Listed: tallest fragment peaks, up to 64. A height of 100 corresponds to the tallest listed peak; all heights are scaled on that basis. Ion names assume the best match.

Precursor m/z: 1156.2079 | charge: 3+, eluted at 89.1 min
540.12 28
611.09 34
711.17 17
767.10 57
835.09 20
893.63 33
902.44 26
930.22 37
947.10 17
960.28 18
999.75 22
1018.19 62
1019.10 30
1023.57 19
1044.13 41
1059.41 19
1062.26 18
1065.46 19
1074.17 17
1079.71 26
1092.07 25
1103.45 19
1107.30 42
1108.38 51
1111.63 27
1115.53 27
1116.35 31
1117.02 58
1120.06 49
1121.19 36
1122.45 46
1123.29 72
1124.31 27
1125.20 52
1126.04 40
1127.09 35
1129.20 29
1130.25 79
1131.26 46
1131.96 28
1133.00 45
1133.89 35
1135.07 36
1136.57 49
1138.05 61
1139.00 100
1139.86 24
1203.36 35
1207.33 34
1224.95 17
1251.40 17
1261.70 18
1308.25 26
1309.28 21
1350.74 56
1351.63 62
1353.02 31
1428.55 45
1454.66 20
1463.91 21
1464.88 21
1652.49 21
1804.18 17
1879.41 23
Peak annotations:
y4: 540.12
y5 +A: 611.09
y7 +GV: 767.10
y8 +Y: 930.22
y9 +N: 1044.13
y10 +Y: 1207.33
y11 +T: 1308.25
y12 2+ +L: 711.17
y19 2+: 1111.63
y21 2+ +PE: 1224.95
y29 2+: 1652.49
b8: 947.10
b9 +A: 1018.19
b16 2+: 902.44
b18 2+ +LE: 1023.57
b19 2+ +L: 1079.71
b20 2+ +T: 1130.25
b23 2+ +YNY: 1350.74
b25 2+ +GV: 1428.55
b26 2+ +A: 1463.91
y22-H2O 2+: 1251.40
y19-NH3 2+ or y19-H2O 2+: 1103.45
b9 isotope: 1019.10
y11 isotope: 1309.28
Putative IDs:
#1 YTIAMM(ox)GYAPEEETTVLELTYNYGVAEYTK - possible
#2 YTIAM(ox)MGYAPEEETTVLELTYNYGVAEYTK - possible
Measured neutral mass: 3465.602 Da

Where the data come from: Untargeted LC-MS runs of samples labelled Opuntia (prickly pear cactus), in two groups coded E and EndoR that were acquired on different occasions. The protease used was trypsin. Fragmentation used: CID. Fragment masses are of low resolution, good to about 0.5 m/z.